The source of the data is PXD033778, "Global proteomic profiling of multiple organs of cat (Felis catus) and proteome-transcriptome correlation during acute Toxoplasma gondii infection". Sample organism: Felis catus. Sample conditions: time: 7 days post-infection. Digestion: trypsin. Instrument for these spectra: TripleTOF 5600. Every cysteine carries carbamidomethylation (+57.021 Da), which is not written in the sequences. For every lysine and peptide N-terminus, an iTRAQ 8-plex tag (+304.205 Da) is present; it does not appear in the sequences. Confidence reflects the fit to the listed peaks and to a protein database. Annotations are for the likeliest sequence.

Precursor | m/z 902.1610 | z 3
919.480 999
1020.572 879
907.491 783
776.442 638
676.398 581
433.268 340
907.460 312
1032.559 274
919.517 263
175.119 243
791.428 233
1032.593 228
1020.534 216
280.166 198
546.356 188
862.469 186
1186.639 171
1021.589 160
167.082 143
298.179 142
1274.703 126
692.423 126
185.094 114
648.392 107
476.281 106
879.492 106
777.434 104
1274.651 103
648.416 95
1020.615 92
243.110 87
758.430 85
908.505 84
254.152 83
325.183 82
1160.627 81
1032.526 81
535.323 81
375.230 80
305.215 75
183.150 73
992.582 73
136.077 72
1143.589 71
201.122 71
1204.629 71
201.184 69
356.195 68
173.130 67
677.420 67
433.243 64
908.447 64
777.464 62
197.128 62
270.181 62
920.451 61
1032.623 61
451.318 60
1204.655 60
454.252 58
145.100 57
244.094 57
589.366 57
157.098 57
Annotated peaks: 175.119 -> y1+; 375.230 -> y3+; 476.281 -> y4+; 589.366 -> y5+; 676.398 -> y6+; 791.428 -> y7+; 862.469 -> y8+; 919.480 -> y9+; 1032.559 -> y10+; 1160.627 -> y11+; 1274.651 -> y12+; 433.268 -> b1+; 546.356 -> b2+; 776.442 -> b4+; 907.491 -> b5+; 1020.572 -> b6+; 1204.655 -> b8+; 1143.589 -> y11-NH3+; 1020.534 -> y19-H2O++; 758.430 -> b4-H2O+; 1186.639 -> b8-H2O+; 879.492 -> a5+; 173.130 -> internal SI-CO; 201.122 -> internal SI; 243.110 -> internal NQ; 244.094 -> internal GAD; 356.195 -> internal LNQ
Top candidate: QLTEMLPSILNQLGADSLTSLR (99%)
Modified residues: only the fixed ones
Formula: C110[13C]7H202N31[15N]O38S
Precursor error: -6.4 ppm
Intensity explained: 64%
From protein: Transcription factor BTF3 (BTF3, A0ABI7YQ82)
Protein's organism: Felis catus
Neutral mass: 2703.461 Da
Order not fixed by the main ion series: T3-E4, P7-S8, S20-L21